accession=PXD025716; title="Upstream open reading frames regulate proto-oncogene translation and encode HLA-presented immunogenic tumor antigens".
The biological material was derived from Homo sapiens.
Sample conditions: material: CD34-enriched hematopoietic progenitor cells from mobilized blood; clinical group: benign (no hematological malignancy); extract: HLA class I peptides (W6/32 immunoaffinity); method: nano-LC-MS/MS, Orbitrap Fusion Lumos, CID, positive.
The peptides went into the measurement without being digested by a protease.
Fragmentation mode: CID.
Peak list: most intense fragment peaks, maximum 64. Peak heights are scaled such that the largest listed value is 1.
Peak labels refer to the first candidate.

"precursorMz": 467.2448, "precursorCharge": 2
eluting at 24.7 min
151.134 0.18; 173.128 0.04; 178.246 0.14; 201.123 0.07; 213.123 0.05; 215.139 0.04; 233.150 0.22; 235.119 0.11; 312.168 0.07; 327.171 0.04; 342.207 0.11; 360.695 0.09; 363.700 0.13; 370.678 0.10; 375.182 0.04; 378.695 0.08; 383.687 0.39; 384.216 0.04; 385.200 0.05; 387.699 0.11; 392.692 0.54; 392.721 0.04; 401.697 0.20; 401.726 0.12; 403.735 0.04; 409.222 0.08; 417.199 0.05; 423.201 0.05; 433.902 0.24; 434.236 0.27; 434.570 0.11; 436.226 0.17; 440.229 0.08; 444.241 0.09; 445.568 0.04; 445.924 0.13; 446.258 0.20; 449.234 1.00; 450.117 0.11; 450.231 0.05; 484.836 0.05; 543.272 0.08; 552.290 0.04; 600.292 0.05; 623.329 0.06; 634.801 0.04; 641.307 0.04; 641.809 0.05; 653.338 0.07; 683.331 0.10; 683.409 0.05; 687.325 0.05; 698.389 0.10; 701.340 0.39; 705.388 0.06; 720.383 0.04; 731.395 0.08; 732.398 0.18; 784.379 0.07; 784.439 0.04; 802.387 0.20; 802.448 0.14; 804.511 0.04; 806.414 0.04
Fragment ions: y2 +TL 233.15, y7 705.39, y8 +P 802.45, y8^2+ 401.73, b3 +MPR 385.20, b5 +GT 543.27, b6 +G 600.29, b7 +T 701.34, b8 +T 802.39, b8^2+ 401.70, y2-18 215.14, y8-18 784.44, y8-18^2+ 392.72, b7-18 683.33, b8-18 784.38, b8-18^2+ 392.69
Call: MPRGTGTTL - confident, 99%
Modifications: none; Formula: C38H68N12O13S; Calculated monoisotopic mass: 932.4750 Da; Precursor mass error: +0.1 ppm; Share of listed intensity explained: 30%; Neutral mass: 932.475 Da; Order taken from the database: G4-T5